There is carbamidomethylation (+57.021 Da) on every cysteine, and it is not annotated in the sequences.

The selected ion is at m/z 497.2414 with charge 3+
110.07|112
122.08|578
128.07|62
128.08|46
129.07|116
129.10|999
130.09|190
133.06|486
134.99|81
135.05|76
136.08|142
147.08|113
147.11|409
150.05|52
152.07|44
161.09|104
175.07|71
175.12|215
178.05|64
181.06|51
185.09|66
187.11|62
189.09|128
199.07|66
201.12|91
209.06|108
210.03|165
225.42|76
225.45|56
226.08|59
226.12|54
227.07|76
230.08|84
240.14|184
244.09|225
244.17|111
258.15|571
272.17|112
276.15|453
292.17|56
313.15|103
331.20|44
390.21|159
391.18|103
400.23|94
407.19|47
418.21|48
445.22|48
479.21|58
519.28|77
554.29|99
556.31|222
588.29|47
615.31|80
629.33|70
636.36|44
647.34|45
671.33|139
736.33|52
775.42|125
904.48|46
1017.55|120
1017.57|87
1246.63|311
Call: DQNDLEKQKDEK
Confidence in the match: high, 99%
PTMs: none | Formula: C60H100N18O26 | Error: -2.2 ppm | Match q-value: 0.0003 | Protein match: Protein SCM4 (SCM4, P32564) | Position in protein: 111-122 | Taxon: Saccharomyces cerevisiae | Measured neutral mass: 1488.702 Da | Order taken from the database: D1-Q2, N3-D4
Peaks accounted for:
147.11,y1
276.15,y2
391.18,y3
519.28,y4
647.34,y5
775.42,y6
904.48,y7
1017.55,y8
1246.63,y10
244.09,b2
129.10,y1-H2O
130.09,y1-NH3
258.15,y2-H2O
629.33,y5-H2O
615.31,y10-NH3++
226.08,b2-H2O
227.07,b2-NH3

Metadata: The study's record names Chlamydomonas reinhardtii and Saccharomyces cerevisiae. The proteins were cleaved with trypsin. Which instrument? Q Exactive HF. Multiply charged fragments may be listed at their singly charged m/z, since the data were charge-deconvoluted.